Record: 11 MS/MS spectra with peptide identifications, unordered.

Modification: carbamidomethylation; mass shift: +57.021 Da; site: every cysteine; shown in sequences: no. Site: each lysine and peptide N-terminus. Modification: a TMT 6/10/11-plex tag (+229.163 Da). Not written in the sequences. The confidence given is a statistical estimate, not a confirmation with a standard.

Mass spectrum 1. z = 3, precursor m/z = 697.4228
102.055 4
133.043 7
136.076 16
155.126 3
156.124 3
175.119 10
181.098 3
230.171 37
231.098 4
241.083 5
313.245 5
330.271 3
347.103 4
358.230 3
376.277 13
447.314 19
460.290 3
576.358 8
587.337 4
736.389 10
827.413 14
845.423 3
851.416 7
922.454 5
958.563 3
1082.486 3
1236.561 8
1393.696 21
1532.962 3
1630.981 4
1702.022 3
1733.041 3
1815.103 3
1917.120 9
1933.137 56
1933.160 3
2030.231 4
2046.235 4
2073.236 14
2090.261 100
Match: QAEKQTKEALTR
Estimated confidence: 90%
Error: +0.1 ppm
Bonds covered: 6 of 11
Order taken from the database: A2-E3, K4-E8
Identified fragments: 2090.261 -> parent, 230.171 -> whole tag, 175.119 -> y1, 102.055 -> immonium E, 1630.981 -> b8, 1733.041 -> y11, 1702.022 -> b9, 358.230 -> b1, 460.290 -> y4, 1815.103 -> b10, 1532.962 -> y9

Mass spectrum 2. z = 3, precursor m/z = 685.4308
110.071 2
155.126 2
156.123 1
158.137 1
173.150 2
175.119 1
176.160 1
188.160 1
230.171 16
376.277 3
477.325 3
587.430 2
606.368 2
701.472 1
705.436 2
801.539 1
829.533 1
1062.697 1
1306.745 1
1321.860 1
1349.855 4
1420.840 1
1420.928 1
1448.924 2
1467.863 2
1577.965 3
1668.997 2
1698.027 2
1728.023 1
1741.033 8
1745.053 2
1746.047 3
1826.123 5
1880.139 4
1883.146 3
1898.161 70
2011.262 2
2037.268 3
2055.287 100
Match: KNGAYKVETK
Estimated confidence: 90%
Error: -0.1 ppm
Bonds covered: 8 of 9
Order taken from the database: G3-A4
Identified fragments: 230.171 -> whole tag, 1349.855 -> b6, 1577.965 -> b8, 477.325 -> y2, 376.277 -> y1, 606.368 -> y3, 705.436 -> y4, 1448.924 -> b7, 587.430 -> b1, 1467.863 -> y9, 829.533 -> b4, 1062.697 -> y5, 1321.860 -> a6, 1420.928 -> a7, 801.539 -> a4, 701.472 -> b2

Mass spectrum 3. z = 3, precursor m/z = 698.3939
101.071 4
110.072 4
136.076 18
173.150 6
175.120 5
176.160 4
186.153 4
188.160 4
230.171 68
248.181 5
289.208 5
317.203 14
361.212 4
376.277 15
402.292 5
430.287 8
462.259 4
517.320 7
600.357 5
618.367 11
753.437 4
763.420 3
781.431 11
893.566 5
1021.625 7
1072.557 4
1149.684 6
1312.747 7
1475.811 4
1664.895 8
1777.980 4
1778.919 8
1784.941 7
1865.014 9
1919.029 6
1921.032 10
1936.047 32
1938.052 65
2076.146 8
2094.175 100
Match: SLSTYYQQCKK
Estimated confidence: 99%
Error: +0.2 ppm
Bonds covered: 9 of 10
Order taken from the database: C9-K10
Identified fragments: 230.171 -> whole tag, 136.076 -> immonium Y, 376.277 -> y1, 317.203 -> b1, 618.367 -> b4, 781.431 -> b5, 430.287 -> b2, 1021.625 -> y4, 517.320 -> b3, 1312.747 -> y6, 1149.684 -> y5, 289.208 -> a1, 893.566 -> y3, 402.292 -> a2, 600.357 -> b4-H2O, 1072.557 -> b7, 101.071 -> immonium Q, 753.437 -> a5, 1475.811 -> y7, 763.420 -> b5-H2O

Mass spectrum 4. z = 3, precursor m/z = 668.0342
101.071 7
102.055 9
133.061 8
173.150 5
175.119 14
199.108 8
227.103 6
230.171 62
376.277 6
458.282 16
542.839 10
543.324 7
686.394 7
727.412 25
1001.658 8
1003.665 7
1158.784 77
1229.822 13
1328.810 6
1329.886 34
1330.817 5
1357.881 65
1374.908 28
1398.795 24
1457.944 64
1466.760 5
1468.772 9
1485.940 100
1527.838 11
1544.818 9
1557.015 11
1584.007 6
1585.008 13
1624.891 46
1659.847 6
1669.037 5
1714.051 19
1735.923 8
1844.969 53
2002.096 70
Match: IDNKCSTGYEK
Estimated confidence: 90%
Error: -0.1 ppm
Bonds covered: 3 of 10
Order taken from the database: N3-E10
Identified fragments: 2002.096 -> parent, 230.171 -> whole tag, 458.282 -> b2, 102.055 -> immonium E, 1544.818 -> y9, 376.277 -> y1, 1659.847 -> y10

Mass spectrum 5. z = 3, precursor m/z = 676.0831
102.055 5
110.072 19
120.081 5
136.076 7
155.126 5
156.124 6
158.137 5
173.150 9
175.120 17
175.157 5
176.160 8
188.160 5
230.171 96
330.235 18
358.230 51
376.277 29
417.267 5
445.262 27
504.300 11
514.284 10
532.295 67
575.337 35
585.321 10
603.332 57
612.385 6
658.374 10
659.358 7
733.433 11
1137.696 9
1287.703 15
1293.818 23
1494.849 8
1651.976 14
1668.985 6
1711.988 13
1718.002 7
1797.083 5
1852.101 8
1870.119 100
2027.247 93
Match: SKFKDLEDK
Estimated confidence: 90%
Error: -0.3 ppm
Bonds covered: 2 of 8
Order taken from the database: S1-D5, L6-D8
Identified fragments: 230.171 -> whole tag, 376.277 -> y1, 1293.818 -> b5, 733.433 -> y4, 120.081 -> immonium F, 102.055 -> immonium E

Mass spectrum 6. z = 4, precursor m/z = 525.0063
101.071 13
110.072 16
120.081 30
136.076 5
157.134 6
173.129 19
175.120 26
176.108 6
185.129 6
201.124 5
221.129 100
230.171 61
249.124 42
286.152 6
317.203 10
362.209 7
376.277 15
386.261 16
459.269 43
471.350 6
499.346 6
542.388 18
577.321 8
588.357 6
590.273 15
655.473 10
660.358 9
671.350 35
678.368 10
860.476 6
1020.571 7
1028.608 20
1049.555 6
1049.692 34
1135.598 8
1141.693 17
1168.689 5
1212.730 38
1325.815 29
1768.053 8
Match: SPYTVTVGQACNPSACR
Estimated confidence: 90%
Error: -1.0 ppm
Bonds covered: 5 of 16
Order taken from the database: P2-Y3, V5-N12, P13-C16
Identified fragments: 230.171 -> whole tag, 175.120 -> y1, 386.261 -> a2, 590.273 -> y5, 101.071 -> immonium Q, 317.203 -> b1, 678.368 -> b4, 660.358 -> b4-H2O, 577.321 -> b3, 860.476 -> b6-H2O, 136.076 -> immonium Y

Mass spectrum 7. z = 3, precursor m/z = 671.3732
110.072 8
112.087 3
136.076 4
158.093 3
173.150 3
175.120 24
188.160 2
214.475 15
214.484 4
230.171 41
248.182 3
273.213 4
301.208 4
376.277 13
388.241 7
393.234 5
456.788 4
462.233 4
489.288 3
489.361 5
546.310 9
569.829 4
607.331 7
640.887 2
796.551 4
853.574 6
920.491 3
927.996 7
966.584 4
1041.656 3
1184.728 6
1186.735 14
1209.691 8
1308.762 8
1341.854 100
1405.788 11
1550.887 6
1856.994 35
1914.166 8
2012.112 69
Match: YVDSSKAVIETADR
Estimated confidence: 99%
Error: -0.7 ppm
Bonds covered: 7 of 13
Order taken from the database: V2-D3, S4-K6, I9-E10, T11-D13
Identified fragments: 2012.112 -> parent, 230.171 -> whole tag, 175.120 -> y1, 1405.788 -> y11, 1209.691 -> b7, 1308.762 -> b8, 607.331 -> b3, 1550.887 -> b10, 393.234 -> b1, 569.829 -> b6++, 462.233 -> y4, 136.076 -> immonium Y, 158.093 -> y1-NH3, 112.087 -> immonium R-NH3

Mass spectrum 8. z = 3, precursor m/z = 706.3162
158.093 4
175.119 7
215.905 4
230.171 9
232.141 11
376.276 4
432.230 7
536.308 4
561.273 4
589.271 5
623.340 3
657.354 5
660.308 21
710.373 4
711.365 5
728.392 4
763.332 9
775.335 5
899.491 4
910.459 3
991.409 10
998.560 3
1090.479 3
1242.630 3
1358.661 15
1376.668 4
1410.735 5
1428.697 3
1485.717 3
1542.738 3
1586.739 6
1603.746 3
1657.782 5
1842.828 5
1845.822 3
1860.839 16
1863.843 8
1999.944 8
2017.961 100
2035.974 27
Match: DTDSDTQDANDSSCK
Estimated confidence: 90%
Error: -0.0 ppm
Bonds covered: 6 of 14
Order taken from the database: D1-D3, S4-D5, T6-D11
Identified fragments: 763.332 -> b5, 230.171 -> whole tag, 561.273 -> b3, 536.308 -> y2, 376.276 -> y1, 710.373 -> y4, 623.340 -> y3

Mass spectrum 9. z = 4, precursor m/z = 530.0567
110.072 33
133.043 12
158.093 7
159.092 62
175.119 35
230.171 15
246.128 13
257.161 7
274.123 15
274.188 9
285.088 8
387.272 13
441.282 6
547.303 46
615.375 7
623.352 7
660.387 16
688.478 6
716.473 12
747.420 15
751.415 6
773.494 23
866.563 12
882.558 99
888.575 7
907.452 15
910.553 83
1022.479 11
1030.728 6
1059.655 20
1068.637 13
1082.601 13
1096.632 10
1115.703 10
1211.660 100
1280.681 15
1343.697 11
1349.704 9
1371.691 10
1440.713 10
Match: LKGMVQNHQFSTLR
Estimated confidence: 90%
Error: -0.2 ppm
Bonds covered: 6 of 13
Order taken from the database: L1-M4, V5-Q6, F10-L13
Identified fragments: 175.119 -> y1, 110.072 -> immonium H, 230.171 -> whole tag, 1115.703 -> b6, 615.375 -> b7++, 888.575 -> b4, 623.352 -> y5, 158.093 -> y1-NH3, 751.415 -> y6

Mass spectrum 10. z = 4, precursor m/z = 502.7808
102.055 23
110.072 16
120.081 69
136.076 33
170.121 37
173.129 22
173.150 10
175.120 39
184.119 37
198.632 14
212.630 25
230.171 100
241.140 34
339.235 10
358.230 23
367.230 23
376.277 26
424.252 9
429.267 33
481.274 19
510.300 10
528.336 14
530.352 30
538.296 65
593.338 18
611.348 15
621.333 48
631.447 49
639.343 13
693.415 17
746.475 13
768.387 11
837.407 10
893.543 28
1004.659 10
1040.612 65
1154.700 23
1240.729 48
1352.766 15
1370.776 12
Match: HGGGTESLFFDKVR
Estimated confidence: 99%
Error: -0.1 ppm
Bonds covered: 11 of 13
Order taken from the database: S7-L8, K12-V13
Identified fragments: 230.171 -> whole tag, 120.081 -> immonium F, 538.296 -> b4, 1040.612 -> y6, 631.447 -> y3, 621.333 -> b5-H2O, 1240.729 -> y8, 175.120 -> y1, 184.119 -> b1++, 241.140 -> b3++, 893.543 -> y5, 212.630 -> b2++, 102.055 -> immonium E, 367.230 -> b1, 481.274 -> b3, 110.072 -> immonium H, 611.348 -> a5, 639.343 -> b5, 746.475 -> y4, 768.387 -> b6, 339.235 -> a1, 510.300 -> a4, 837.407 -> b7-H2O, 424.252 -> b2

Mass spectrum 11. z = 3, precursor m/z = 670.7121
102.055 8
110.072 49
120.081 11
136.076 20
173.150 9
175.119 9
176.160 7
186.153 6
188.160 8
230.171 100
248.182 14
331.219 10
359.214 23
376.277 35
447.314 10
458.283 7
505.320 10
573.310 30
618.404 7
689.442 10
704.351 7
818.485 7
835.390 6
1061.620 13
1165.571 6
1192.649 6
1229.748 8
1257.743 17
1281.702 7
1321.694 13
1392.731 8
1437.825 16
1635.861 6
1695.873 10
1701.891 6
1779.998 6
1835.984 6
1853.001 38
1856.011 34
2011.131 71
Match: EVDMMKEALEK
Estimated confidence: 99%
Error: -0.0 ppm
Bonds covered: 10 of 10
Order taken from the database: none
Identified fragments: 230.171 -> whole tag, 376.277 -> y1, 573.310 -> b3, 359.214 -> b1, 1437.825 -> y8, 1321.694 -> b7, 331.219 -> a1, 689.442 -> y4, 505.320 -> y2, 1392.731 -> b8, 102.055 -> immonium E, 458.283 -> b2, 618.404 -> y3, 704.351 -> b4, 818.485 -> y5, 1192.649 -> b6, 835.390 -> b5

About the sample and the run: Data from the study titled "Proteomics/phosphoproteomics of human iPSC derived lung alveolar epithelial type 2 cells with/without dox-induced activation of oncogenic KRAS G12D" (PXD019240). Sample species: Homo sapiens. Proteolytic enzyme: trypsin. Note that the instrument was Q Exactive HF-X. Multiply charged fragments may be listed at their singly charged m/z, since the data were charge-deconvoluted.